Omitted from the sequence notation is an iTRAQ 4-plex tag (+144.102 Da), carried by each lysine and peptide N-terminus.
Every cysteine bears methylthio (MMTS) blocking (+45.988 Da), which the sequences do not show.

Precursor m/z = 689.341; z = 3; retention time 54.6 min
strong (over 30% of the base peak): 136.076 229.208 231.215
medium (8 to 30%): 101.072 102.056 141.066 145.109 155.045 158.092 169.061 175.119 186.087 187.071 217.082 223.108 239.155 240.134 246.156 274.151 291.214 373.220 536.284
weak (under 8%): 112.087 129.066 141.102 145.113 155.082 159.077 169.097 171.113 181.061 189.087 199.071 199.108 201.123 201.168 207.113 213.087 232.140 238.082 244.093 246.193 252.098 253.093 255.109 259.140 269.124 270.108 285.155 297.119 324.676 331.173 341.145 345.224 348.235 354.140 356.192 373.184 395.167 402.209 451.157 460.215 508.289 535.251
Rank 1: EVYM[Oxidation]GNVIQGGEGQAPTR [0.60]
Observed mass: 2065.001 Da
Fragment ions: Imm-Y = 136.076; b1 = 274.151; b2 = 373.220; y1 = 175.119; cleaved tag = 145.109; y1-NH3 = 158.092; Imm-E = 102.056; a1 = 246.156; b3 = 536.284; Imm-Q = 101.072; int GGE = 244.093; a3 = 508.289; Imm-R-NH3 = 112.087; a2 = 345.224; y2-NH3 = 259.140; y3-NH3 = 356.192

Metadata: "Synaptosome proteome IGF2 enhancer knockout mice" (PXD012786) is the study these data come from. Taxonomy: Mus musculus. The peptides result from digestion with trypsin. The measurements were made on Q Exactive.